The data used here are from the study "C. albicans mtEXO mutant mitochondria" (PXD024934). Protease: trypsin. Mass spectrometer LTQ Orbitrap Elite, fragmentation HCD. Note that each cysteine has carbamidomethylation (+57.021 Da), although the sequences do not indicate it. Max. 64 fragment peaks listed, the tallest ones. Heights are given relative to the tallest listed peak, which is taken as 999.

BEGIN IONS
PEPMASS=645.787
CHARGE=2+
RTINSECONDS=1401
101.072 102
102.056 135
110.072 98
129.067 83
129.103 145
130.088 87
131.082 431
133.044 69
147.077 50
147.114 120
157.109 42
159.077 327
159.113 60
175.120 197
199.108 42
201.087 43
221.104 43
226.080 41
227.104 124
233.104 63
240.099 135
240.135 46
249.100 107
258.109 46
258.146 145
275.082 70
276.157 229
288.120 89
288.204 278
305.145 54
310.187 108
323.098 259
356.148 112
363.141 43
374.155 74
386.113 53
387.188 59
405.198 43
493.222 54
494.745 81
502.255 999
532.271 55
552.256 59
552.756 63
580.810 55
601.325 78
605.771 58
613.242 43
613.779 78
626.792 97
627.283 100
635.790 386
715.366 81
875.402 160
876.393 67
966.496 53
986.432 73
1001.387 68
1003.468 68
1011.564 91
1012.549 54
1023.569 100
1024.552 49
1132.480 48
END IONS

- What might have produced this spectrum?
  SAEQCNVPEEK
Conf.: 99%

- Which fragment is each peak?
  [(147.114, "y1+"), (276.157, "y2+"), (405.198, "y3+"), (502.255, "y4+"), (601.325, "y5+"), (715.366, "y6+"), (875.402, "y7+"), (1003.468, "y8+"), (159.077, "b2+"), (288.120, "b3+"), (129.103, "y1-H2O+"), (130.088, "y1-NH3+"), (258.146, "y2-H2O+"), (387.188, "y3-H2O+"), (986.432, "y8-NH3+"), (493.222, "y8-H2O++"), (131.082, "a2+"), (199.108, "PE-CO internal"), (201.087, "AE internal"), (227.104, "PE internal"), (240.099, "EQ-H2O internal"), (258.109, "EQ internal"), (275.082, "CN internal"), (356.148, "PEE internal"), (101.072, "imm. Q"), (102.056, "imm. E"), (133.044, "imm. C(cam)")]

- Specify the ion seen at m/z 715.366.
  m/z 715.366 is due to y6+, that is, the last 6 residues (NVPEEK), charge 1+.